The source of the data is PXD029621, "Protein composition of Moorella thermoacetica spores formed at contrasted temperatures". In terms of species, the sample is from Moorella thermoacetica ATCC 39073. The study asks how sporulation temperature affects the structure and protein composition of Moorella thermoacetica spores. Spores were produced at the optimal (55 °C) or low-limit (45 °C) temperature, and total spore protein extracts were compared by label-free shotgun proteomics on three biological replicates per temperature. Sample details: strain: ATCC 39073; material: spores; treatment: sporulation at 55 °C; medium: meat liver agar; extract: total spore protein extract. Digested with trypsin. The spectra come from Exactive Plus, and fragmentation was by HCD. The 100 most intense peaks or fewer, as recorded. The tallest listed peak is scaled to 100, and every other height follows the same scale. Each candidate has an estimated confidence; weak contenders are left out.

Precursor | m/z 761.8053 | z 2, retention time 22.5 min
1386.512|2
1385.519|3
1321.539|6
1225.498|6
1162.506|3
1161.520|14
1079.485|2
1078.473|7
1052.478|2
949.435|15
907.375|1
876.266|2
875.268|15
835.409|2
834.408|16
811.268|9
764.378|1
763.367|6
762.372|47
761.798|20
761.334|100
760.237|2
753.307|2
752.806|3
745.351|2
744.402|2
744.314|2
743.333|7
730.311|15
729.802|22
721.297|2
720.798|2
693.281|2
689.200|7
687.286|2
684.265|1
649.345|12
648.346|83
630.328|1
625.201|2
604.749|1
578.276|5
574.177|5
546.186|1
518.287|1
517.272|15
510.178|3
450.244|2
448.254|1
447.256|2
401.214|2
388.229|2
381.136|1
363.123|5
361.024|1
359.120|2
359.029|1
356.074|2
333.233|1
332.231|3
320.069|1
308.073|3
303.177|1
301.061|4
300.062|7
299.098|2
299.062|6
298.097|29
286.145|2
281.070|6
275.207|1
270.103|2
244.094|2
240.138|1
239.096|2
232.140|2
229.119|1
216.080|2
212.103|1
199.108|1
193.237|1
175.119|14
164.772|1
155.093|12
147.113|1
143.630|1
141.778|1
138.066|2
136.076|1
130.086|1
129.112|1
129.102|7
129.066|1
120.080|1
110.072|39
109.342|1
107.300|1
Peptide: HC(+57.02)M(+15.99)EDADPTFAGR (confident)
Modifications: carbamidomethylation on C2 and oxidation on M3
Monoisotopic mass: 1521.5977 Da
Error: -1.1 ppm
Intensity explained: 52%
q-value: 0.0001
Protein match: 3-isopropylmalate dehydratase small subunit (leuD, Q2RG99)
Fragment annotation: y6 at 648.346; immonium H at 110.072; b2 at 298.097; parent-64^2 at 729.802; y8 at 834.408; b7 at 875.268; y9 at 949.435; y1 at 175.119; y11-64 at 1161.520; y6 isotope at 649.345; b7-64 at 811.268; b5 at 689.200; y10 at 1078.473; y12-64 at 1321.539; y11 at 1225.498; b4 at 574.177; parent-18^2 at 752.806; y12 at 1385.519; b4-64 at 510.178; internal C(+57.02)M(+15.99) at 308.073; b2 isotope at 299.098; y10 isotope at 1079.485; parent-18^2 isotope at 753.307; y12^2 at 693.281; y8 isotope at 835.409; b5-64 at 625.201; y4 at 450.244; b7 isotope at 876.266; y3-17 at 286.145; a2 at 270.103; y2 at 232.140; y12 isotope at 1386.512; y7-18 at 745.351; y3 at 303.177; b3-64 at 381.136; y12-18^2 at 684.265; internal AG at 129.066; y11-17^2 at 604.749; y6-18 at 630.328; immonium F at 120.080; immonium R at 129.112; internal PT at 199.108